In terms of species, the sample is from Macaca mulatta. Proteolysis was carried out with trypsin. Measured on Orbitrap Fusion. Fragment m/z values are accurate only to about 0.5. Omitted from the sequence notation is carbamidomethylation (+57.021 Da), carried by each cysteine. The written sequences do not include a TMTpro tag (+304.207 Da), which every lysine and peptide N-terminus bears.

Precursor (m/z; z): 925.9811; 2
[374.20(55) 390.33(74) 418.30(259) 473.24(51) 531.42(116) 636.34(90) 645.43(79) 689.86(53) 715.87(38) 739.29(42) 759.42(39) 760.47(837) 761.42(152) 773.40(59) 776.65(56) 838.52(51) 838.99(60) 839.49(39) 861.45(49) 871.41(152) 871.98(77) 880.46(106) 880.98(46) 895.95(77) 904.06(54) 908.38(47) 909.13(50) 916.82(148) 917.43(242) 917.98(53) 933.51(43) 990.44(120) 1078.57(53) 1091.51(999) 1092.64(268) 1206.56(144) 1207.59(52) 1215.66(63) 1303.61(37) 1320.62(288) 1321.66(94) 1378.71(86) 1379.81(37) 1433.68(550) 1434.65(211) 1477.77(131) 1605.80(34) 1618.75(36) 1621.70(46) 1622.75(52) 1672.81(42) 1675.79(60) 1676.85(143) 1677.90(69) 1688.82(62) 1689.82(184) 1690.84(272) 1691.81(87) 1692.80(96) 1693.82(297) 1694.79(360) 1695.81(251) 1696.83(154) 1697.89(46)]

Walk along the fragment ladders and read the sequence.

Neutral precursor mass: 1849.948 Da, from m/z 925.9811 at charge 2+.

y ladder from the C-terminus, baseline water + proton = 19.018:
y? 374.20: +355.18 = a gap of unknown composition
y? 473.24: +99.04 = V
y? 636.34: +163.10 = Y
y? 773.40: +137.06 = H
y? 933.51: +160.11 = C(+57.02)
y? 990.44: +56.93 = G
y? 1091.51: +101.07 = T
y? 1206.56: +115.05 = D
y? 1320.62: +114.06 = N
y? 1433.68: +113.06 = L/I
Whole peptide (MH+) minus the last y ion: 417.27 = L/I with the terminal +304.21

b ions: N-terminus first, starting mass one proton (1.007):
b1 418.30: +417.29 = L/I with the terminal +304.21
b2 531.42: +113.12 = L/I
b3 645.43: +114.01 = N
b4 760.47: +115.04 = D
b5 861.45: +100.98 = T
b7 1078.57: +217.12 = a gap that fits C(+57.02) + G (order open)
b8 1215.66: +137.09 = H
b9 1378.71: +163.05 = Y
b10 1477.77: +99.06 = V
b? 1605.80: +128.03 = a gap that fits Q, or A + G (order open)
b? 1676.85: +71.05 = A
Mass difference, last b ion to MH+ minus H2O: 156.09 = R

Result: LLNDTGCHYV(128.03 Da)AR, incomplete where a mass is shown. Read L as L or I.

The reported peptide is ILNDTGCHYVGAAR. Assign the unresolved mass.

GA weighs 128.059, for the gap of 128.03.
Whole peptide: calculated 1849.943 Da, measured 1849.948.

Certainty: 99%
Identified fragments: y10 (1091.51) | b4 (760.47) | y13 (1433.68) | y12 (1320.62) | y10 isotope (1092.64) | b1 (418.30) | y13 isotope (1434.65) | b4 isotope (761.42) | parent-H2O^2 (916.82) | y11 (1206.56) | b13 (1676.85) | b10 (1477.77) | y9 (990.44) | b2 (531.42) | y12 isotope (1321.66) | y6 (636.34) | b9 (1378.71) | b3 (645.43) | a1 (390.33) | b13 isotope (1677.90) | b8 (1215.66) | b13^2 (838.99) | y7 (773.40) | y4 (374.20) | b9^2 (689.86) | b7 (1078.57) | y11 isotope (1207.59) | y5 (473.24) | b5 (861.45) | y8 (933.51) | y12-NH3 (1303.61) | b9 isotope (1379.81) | b12 (1605.80)